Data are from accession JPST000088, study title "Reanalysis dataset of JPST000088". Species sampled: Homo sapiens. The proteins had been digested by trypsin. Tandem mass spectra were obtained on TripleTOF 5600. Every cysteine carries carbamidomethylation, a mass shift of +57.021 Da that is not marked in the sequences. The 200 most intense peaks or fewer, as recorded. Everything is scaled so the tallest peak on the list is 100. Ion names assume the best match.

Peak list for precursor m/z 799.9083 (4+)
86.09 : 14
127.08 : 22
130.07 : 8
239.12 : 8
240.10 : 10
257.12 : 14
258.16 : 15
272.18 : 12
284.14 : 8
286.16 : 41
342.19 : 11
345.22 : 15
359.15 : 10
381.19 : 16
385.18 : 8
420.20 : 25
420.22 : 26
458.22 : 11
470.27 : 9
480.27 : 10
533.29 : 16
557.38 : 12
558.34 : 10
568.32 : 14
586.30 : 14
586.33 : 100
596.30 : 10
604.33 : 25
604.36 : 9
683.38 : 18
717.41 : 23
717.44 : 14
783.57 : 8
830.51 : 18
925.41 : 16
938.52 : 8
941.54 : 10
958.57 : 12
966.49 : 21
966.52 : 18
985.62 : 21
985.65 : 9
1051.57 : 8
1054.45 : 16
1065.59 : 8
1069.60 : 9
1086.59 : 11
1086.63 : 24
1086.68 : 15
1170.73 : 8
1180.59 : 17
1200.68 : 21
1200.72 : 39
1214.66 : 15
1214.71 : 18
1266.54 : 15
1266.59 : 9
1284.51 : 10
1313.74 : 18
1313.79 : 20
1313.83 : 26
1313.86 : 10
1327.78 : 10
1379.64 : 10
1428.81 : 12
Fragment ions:
420.22  y4
533.29  y5
604.33  y6
717.41  y7
830.51  y8
958.57  y9
1086.63  y10
1214.66  y11
1327.78  y12
1428.81  y13
586.33  b6
683.38  b7
342.19  b7^2
966.49  b9
1065.59  b10
1180.59  b11
941.54  y9-NH3
1069.60  y10-NH3
568.32  b6-H2O
938.52  a9
86.09  Imm-L/I
Putative peptide: KSEAAVPPWVDTNDEETIQQQILALSADK (confidence 99%)
Molecular formula: C139H222N36O50
Precursor mass error: +3.3 ppm
Share of listed intensity explained: 39%
From protein: Synapse-associated protein 1 (SYAP1, Q96A49)
Taxon: Homo sapiens